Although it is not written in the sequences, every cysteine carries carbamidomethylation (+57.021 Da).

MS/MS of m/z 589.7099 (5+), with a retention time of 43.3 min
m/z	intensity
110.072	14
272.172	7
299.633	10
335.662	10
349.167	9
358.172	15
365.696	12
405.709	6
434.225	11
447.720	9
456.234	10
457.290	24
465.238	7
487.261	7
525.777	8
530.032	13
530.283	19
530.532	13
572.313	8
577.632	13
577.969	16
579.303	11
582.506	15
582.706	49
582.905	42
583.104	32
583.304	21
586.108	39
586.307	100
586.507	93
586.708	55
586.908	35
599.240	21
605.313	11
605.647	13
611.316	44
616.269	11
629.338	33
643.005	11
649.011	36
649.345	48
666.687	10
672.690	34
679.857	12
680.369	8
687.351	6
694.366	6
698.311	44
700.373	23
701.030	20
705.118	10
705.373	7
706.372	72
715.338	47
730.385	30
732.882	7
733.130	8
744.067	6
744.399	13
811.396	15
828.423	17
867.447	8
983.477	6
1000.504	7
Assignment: QTDRDVITALTHRPWSLSHTGDGKPR (high)
Chemical formula: C126H202N42O40 | Theoretical neutral mass: 2943.5063 Da | Organism: Homo sapiens | Precursor neutral mass: 2943.513 Da | Residues whose order the peaks leave open: Q1-D5, H12-S18, G23-K24, P25-R26
Interpreted peaks:
110.072	14	immonium H
272.172	7	y2
299.633	10	b5-H2O(2+)
335.662	10	?
349.167	9	b6-H2O(2+)
358.172	15	b6(2+)
365.696	12	y7(2+)
405.709	6	b7-H2O(2+)
434.225	11	y8(2+)
447.720	9	?
456.234	10	b8-H2O(2+)
457.290	24	y4
465.238	7	b8(2+)
487.261	7	?
525.777	8	?
530.032	13	?
530.283	19	?
530.532	13	?
572.313	8	y5
577.632	13	y15(3+)
577.969	16	y15(3+) M+1
579.303	11	?
582.506	15	?
582.706	49	?
582.905	42	?
583.104	32	?
583.304	21	?
586.108	39	precursor-H2O(5+)
586.307	100	precursor-NH3(5+)
586.507	93	precursor-NH3(5+) M+1
586.708	55	precursor-NH3(5+) M+2
586.908	35	precursor-NH3(5+) M+3
599.240	21	b5-NH3
605.313	11	?
605.647	13	?
611.316	44	y16(3+)
616.269	11	b5
629.338	33	y6
643.005	11	?
649.011	36	y17(3+)
649.345	48	y17(3+) M+1
666.687	10	?
672.690	34	y18(3+)
679.857	12	?
680.369	8	?
687.351	6	?
694.366	6	?
698.311	44	b6-NH3
700.373	23	?
701.030	20	?
705.118	10	?
705.373	7	?
706.372	72	y19(3+)
715.338	47	b6
730.385	30	y7
732.882	7	?
733.130	8	?
744.067	6	y20(3+)
744.399	13	y20(3+) M+1
811.396	15	b7-NH3
828.423	17	b7
867.447	8	y8
983.477	6	b9-NH3
1000.504	7	b9

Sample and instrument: Material from Homo sapiens was analysed. Digestion protease: trypsin. Tandem mass spectra were obtained by HCD.